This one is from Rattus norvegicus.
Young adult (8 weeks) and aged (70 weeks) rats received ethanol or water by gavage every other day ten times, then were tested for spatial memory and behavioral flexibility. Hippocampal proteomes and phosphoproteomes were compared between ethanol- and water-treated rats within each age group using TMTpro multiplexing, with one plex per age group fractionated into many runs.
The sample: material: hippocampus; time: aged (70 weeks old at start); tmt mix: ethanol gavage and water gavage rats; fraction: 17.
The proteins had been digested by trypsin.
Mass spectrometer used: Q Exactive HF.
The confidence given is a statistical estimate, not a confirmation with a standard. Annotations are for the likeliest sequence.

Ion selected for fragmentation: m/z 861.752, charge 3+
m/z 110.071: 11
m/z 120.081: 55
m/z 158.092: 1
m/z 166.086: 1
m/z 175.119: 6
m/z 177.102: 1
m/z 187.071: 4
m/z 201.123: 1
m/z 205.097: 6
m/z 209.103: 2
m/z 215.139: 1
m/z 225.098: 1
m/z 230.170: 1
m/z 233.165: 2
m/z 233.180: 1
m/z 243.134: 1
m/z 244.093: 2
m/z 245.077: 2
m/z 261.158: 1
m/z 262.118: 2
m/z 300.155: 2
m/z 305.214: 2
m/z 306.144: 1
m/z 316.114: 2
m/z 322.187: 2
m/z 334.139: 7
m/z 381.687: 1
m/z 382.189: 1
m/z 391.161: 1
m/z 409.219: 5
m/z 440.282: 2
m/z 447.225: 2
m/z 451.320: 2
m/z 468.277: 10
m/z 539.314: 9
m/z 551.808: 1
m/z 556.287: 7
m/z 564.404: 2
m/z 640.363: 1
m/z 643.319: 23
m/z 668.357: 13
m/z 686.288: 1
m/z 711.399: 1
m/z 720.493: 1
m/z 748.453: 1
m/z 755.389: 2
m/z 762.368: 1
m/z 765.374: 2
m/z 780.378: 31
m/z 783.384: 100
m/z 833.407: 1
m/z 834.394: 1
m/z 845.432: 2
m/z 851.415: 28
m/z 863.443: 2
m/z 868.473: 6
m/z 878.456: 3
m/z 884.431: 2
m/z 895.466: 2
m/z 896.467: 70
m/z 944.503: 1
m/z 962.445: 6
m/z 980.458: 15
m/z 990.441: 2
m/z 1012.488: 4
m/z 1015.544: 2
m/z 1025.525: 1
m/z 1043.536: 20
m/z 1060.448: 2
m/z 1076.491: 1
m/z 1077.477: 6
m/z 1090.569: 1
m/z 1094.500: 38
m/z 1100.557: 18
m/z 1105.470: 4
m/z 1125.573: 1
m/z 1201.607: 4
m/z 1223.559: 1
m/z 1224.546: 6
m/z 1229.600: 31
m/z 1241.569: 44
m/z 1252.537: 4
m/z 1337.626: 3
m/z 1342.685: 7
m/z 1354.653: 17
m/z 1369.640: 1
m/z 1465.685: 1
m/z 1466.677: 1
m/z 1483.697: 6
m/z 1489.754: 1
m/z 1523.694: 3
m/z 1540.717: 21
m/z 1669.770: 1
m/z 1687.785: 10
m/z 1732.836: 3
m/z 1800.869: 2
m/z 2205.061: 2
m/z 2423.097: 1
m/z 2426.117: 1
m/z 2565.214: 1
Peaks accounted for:
175.119 y1
322.187 y2
409.219 y3
556.287 y4
643.319 y5
780.378 y6
851.415 y7
980.458 y8
1094.500 y9
1241.569 y10
1354.653 y11
1483.697 y12
1540.717 y13
1687.785 y14
1800.869 y15
468.277 b1
539.314 b2
668.357 b3
783.384 b4
896.467 b5
1043.536 b6
1100.557 b7
1229.600 b8
1342.685 b9
1489.754 b10
1732.836 b12
158.092 y1-NH3
762.368 y6-H2O
381.687 y6-H2O²⁺
833.407 y7-H2O
834.394 y7-NH3
962.445 y8-H2O
1076.491 y9-H2O
1077.477 y9-NH3
1223.559 y10-H2O
1224.546 y10-NH3
1337.626 y11-NH3
1465.685 y12-H2O
1466.677 y12-NH3
1523.694 y13-NH3
1669.770 y14-H2O
765.374 b4-H2O
878.456 b5-H2O
1025.525 b6-H2O
440.282 a1
640.363 a3
755.389 a4
868.473 a5
1015.544 a6
1201.607 a8
177.102 internal FG-CO
187.071 internal GE
205.097 internal FG
209.103 internal AH
215.139 internal EL-CO
225.098 internal HS
233.165 internal IF-CO
243.134 internal EL
244.093 internal NE
245.077 internal ED
261.158 internal IF
262.118 internal FN
300.155 internal GEL
316.114 internal AED
334.139 internal FGE
391.161 internal FNE
447.225 internal IFGE
110.071 H immonium
120.081 F immonium
305.214 whole tag
Hits:
1) (tmtpro)-YAEDIFGELFNEAHSFSFR - 0.99
Calculated mass: 2582.2402 Da | Intensity explained: 93% | Cleavages seen: 18 of 18 | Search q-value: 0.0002 | Taxon: Rattus norvegicus